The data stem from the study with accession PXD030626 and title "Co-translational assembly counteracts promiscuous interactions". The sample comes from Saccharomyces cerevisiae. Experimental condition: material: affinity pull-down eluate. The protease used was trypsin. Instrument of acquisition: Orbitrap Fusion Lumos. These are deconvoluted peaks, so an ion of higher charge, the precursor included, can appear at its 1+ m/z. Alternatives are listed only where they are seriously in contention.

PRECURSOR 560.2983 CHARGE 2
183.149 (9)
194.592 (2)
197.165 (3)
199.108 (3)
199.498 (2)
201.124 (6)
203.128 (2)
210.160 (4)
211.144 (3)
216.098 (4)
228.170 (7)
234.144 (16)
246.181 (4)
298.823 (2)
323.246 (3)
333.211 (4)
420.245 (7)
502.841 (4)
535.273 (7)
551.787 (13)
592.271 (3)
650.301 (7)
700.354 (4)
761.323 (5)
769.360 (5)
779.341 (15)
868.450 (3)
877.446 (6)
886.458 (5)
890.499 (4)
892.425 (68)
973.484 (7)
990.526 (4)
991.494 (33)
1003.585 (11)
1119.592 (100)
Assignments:
234.14: y2+
333.21: y3+
420.25: y4+
535.27: y5+
650.30: y6+
779.34: y7+
892.43: y8+
991.49: y9+
228.17: b2+
700.35: b6+
886.46: b8+
973.48: b9+
210.16: b2-H2O+
211.14: b2-NH3+
323.25: b3-H2O+
551.79: p-NH3++
1119.59: p+
Assignment: KVLEDDSVSK, probability 99%
PTMs: none | Calculated monoisotopic mass: 1118.5819 Da | Precursor error: +0.1 ppm | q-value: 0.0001 | Protein's organism: Saccharomyces cerevisiae | Order not shown by the fragments: none